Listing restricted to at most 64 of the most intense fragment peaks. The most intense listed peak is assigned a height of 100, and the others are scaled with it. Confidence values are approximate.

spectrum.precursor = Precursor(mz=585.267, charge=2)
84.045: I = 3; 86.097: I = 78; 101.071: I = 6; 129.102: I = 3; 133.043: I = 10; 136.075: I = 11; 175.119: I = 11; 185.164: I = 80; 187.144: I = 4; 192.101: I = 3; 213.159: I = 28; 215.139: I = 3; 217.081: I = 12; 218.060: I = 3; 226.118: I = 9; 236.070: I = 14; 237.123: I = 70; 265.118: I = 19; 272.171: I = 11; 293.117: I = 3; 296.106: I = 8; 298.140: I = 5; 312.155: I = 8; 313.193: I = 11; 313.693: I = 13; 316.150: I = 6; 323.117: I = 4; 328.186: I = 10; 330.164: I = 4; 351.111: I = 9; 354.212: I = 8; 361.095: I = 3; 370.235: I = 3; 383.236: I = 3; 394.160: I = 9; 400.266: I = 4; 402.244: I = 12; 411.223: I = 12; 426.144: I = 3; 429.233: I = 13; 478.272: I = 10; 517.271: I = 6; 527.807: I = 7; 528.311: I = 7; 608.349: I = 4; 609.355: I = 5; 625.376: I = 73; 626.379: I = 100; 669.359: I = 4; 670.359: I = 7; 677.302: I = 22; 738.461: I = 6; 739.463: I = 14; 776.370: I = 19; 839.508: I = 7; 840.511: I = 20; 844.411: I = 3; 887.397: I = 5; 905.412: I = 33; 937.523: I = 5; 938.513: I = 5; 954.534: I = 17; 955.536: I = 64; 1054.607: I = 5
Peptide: TYEVC[+57.0215]DVQR, 99%
Modifications: carbamidomethylation on C5; Chemical formula: C48H76N14O18S; Matched intensity: 24%; Bond coverage: 6 of 8; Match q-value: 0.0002
Peaks accounted for: 84.045 [imm E-H2O]; 101.071 [imm Q]; 133.043 [imm C(cam)]; 136.075 [imm Y]; 175.119 [y1]; 237.123 [a2]; 265.118 [b2]; 394.160 [b3]; 402.244 [y3]; 517.271 [y4]; 677.302 [y5]; 776.370 [y6]; 887.397 [y7-H2O]; 905.412 [y7]
Probably co-isolated: LVDTLPQKPR, 2+, precursor 583.85. Ions: 213.159 [b2]; 272.171 [y2]; 328.186 [b3]; 400.266 [y3]; 429.233 [b4]; 625.376 [y5]; 738.461 [y6]; 839.508 [y7]; 954.534 [y8]

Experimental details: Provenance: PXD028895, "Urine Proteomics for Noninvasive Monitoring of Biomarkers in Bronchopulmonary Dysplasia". Sample organism: Homo sapiens. Feasibility study of urine proteomics in extremely low gestational age newborns at risk for bronchopulmonary dysplasia, using urine collected within 72 hours of birth. About half of the infants later developed bronchopulmonary dysplasia and half served as controls. Experimental condition: material: urine; time: within 72 hours of birth; extract: MStern Blotting tryptic digest. For digestion, trypsin was used. Fragmentation by HCD; spectra measured on Q Exactive.